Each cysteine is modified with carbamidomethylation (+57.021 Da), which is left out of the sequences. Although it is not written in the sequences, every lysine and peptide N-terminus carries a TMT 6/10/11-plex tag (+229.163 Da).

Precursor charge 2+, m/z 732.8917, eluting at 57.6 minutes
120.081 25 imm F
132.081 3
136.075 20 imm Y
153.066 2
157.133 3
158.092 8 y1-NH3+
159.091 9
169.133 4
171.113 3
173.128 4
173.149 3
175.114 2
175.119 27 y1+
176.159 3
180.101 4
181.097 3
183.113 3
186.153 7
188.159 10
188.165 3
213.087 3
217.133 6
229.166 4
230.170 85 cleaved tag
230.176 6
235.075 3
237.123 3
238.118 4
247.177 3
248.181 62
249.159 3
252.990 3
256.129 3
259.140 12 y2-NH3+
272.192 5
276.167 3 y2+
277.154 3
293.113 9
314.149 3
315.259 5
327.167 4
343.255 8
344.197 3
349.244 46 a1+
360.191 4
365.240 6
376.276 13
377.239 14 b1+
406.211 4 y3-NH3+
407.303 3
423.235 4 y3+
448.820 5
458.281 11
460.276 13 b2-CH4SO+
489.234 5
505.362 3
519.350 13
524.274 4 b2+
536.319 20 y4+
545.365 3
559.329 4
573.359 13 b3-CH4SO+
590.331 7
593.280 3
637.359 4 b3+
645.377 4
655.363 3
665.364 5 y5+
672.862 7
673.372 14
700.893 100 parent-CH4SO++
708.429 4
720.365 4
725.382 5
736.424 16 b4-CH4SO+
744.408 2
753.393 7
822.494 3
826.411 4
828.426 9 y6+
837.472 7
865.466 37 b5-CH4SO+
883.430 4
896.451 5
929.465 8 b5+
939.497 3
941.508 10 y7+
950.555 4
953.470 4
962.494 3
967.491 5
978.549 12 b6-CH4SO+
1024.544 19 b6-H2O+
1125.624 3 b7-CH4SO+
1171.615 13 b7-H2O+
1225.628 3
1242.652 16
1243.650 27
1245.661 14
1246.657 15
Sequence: FM(+15.99)IYELFTR - 99%
Formula: C67[13C]4H106N13[15N]O17S; Intensity explained: 54%; Cleavages seen: 8 of 8; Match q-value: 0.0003; Source protein: Phosphodiesterase (Pde1a, A0A8I5Y792); Precursor neutral mass: 1463.769 Da

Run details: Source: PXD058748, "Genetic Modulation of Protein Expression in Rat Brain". The sample derives from Rattus norvegicus. Sample conditions: material: whole brain. Cleavage enzyme: trypsin. Setup: Orbitrap Fusion, HCD.